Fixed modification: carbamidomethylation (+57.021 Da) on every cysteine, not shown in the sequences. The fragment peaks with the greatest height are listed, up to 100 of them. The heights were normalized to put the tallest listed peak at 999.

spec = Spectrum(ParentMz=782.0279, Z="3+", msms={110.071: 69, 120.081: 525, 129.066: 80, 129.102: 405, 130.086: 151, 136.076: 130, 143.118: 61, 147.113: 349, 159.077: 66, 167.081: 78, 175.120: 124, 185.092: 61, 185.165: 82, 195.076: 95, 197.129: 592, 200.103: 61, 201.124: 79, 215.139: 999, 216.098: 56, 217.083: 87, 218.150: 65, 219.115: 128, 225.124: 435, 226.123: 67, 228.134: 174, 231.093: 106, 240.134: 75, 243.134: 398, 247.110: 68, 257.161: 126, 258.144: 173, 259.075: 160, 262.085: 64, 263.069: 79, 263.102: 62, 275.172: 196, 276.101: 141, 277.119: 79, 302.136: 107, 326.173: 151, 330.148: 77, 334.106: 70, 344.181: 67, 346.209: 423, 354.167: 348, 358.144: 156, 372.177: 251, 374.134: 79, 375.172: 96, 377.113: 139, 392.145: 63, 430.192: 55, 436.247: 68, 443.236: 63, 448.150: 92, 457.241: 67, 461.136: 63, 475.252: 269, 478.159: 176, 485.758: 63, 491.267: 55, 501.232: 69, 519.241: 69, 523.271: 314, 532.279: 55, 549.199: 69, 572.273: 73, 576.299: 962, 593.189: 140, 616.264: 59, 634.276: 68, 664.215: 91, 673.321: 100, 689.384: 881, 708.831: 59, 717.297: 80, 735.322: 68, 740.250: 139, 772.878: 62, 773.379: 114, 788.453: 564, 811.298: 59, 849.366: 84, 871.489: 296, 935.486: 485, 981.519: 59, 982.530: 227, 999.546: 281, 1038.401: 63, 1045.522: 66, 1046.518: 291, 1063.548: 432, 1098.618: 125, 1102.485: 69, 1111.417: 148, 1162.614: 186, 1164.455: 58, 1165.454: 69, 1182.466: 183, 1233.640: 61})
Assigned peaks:
ion	m/z
y1 +K	147.113
y2 +Q	275.172
y3 +A	346.209
y4 +E	475.252
y5 +T	576.299
y6 +I	689.384
y7 +V	788.453
y8 +M(ox)	935.486
y9 +Q	1063.548
y9++	532.279
y10 +V	1162.614
b2 +EL	243.134
b3 +E	372.177
b4 +F	519.241
b5 +D	634.276
b6 +T	735.322
b7 +N	849.366
b9 +M(ox)D	1111.417
b10 +A	1182.466
y1-H2O	129.102
y1-NH3	130.086
y2-H2O	257.161
y2-NH3	258.144
y4-H2O	457.241
y8-CH4SO	871.489
y9-CH4SO	999.546
y9-NH3	1046.518
y9-H2O++	523.271
y10-CH4SO	1098.618
b2-H2O	225.124
b3-H2O	354.167
b4-H2O	501.232
b5-H2O	616.264
b10-H2O	1164.455
a2	215.139
a3	344.181
int AQ	200.103
int TN	216.098
int DT	217.083
int M(ox)V-CO	219.115
int VQ	228.134
int M(ox)V	247.110
int NM(ox)	262.085
int M(ox)D	263.069
int FD	263.102
int QM(ox)	276.101
int EF	277.119
int TEA	302.136
int M(ox)DA	334.106
int EFD-H2O	374.134
int VQM(ox)	375.172
int NM(ox)D	377.113
int EFD	392.145
int TEAQ	430.192
int NM(ox)DA	448.150
int DTNM(ox)	478.159
Imm-F	120.081
b10-H2O M+1	1165.454
Proposed peptide: ELEFDTNM(ox)DAVQM(ox)VITEAQK - confident, 99%
Modified residues: oxidation on M8 and oxidation on M13
Backbone bonds with an ion: 17 of 19
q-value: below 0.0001
Protein: Laminin subunit gamma-2 (LAMC2, Q13753)
Taxon: Homo sapiens

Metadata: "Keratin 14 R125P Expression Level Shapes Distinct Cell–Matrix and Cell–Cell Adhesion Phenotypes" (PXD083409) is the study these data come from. The sample was prepared from Homo sapiens. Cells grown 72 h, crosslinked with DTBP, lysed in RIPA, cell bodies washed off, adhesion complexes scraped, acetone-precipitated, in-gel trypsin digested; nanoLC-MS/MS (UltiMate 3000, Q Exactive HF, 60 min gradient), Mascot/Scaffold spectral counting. Conditions of this sample: material: integrin adhesion complexes from keratinocytes; time: 72 h culture; extract: DTBP-crosslinked integrin adhesion complex isolation, in-gel trypsin digestion. Protease used: trypsin. Instrument | Q Exactive HF.